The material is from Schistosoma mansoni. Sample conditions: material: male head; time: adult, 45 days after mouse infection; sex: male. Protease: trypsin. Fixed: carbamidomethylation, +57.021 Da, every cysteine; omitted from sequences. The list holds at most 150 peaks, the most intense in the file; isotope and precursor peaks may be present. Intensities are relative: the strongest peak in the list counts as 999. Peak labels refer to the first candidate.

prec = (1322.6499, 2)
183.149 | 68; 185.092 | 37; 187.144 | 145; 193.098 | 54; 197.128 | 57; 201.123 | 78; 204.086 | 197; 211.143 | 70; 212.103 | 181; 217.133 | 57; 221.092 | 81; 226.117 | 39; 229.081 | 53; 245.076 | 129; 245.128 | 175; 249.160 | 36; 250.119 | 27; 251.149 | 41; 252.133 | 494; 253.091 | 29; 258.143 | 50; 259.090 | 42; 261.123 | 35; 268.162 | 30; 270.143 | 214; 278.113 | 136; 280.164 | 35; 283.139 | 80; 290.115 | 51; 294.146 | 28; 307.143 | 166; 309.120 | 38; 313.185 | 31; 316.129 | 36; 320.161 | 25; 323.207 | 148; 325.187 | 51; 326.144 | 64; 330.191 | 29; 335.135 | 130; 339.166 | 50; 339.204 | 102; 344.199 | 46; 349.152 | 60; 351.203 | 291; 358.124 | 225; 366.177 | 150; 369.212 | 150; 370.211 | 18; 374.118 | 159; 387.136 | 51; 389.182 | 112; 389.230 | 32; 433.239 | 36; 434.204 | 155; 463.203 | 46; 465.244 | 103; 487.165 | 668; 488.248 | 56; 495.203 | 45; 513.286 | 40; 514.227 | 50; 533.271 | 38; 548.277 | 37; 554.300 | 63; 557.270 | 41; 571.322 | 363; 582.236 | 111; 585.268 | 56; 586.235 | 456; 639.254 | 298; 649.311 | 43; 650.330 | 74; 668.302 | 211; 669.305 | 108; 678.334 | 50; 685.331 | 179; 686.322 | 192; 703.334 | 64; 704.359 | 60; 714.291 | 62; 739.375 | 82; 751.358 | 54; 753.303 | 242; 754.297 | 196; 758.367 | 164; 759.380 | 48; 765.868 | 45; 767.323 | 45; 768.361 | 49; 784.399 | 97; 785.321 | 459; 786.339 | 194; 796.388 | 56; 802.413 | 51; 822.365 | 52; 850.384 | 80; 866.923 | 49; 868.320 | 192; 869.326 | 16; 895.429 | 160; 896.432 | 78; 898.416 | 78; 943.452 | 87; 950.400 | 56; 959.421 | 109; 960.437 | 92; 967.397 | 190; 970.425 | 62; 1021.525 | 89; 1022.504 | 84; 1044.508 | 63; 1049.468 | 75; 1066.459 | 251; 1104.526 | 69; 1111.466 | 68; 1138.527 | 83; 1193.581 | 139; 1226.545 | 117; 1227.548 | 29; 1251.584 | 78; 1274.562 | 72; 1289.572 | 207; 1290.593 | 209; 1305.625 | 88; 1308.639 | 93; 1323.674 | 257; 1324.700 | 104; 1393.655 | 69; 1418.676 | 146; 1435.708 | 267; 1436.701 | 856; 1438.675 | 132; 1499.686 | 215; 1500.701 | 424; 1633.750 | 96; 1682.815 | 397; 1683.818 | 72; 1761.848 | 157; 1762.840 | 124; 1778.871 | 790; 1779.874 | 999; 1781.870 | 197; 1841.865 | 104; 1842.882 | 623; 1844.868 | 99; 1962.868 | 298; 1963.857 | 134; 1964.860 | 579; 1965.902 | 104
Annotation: y2-H2O at 258.143, b3 at 320.161, b4 at 434.204, b5-NH3 at 514.227, b6-NH3 at 585.268, y5 at 650.330, b7-H2O at 685.331, b7-NH3 at 686.322, b7 at 703.334, y7-CH4SO at 758.367, b8-H2O at 784.399, b8 at 802.413, y7 at 822.365, y8-CH4SO at 895.429, y8-CH4SO iso1 at 896.432, y8 at 959.421, y10-CH4SO at 1138.527, y11 at 1289.572, y13 at 1499.686, y16 at 1842.882
Shortlist:
- VGYNPATVPFVPISGWHGDNM(ox)IEK | 0.90
Modified residues: oxidation on M21 | Bond coverage: 9 of 23 | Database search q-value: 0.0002 | Precursor neutral mass: 2643.285 Da | Order not shown by the fragments: V1-Y3, P5-T7, P9-V11, P12-I13, S14-W16, G18-D19, N20-K24